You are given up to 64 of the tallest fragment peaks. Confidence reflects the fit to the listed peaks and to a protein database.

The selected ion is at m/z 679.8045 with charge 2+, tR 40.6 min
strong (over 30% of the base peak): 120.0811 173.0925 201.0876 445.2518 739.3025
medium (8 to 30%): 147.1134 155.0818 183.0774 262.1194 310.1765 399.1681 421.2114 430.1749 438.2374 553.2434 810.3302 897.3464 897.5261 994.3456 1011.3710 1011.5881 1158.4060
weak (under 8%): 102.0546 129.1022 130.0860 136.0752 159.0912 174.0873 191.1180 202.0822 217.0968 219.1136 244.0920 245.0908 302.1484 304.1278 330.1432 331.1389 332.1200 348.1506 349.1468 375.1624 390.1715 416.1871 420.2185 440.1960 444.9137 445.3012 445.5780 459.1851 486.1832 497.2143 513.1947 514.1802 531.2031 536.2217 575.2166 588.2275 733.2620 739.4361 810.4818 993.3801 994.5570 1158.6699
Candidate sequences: {"EAFNSAWDQYK": 0.99}
Bonds covered: 5 of 10
Neutral mass: 1357.594 Da
Explained peaks: {"147.11": "y1", "310.18": "y2", "438.24": "y3", "201.09": "b2", "348.15": "b3", "129.10": "y1-H2O", "130.09": "y1-NH3", "420.22": "y3-H2O", "421.21": "y3-NH3", "440.20": "y7-H2O^2", "183.08": "b2-H2O", "330.14": "b3-H2O", "102.05": "a1", "173.09": "a2", "331.14": "internal FNS-H2O", "349.15": "internal FNS", "430.17": "internal WDQ", "120.08": "F immonium", "136.08": "Y immonium", "159.09": "W immonium"}

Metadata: Sample source (organism): Escherichia coli. Digestion of the proteins employed trypsin. Fragmentation: HCD; instrument: LTQ Orbitrap Elite.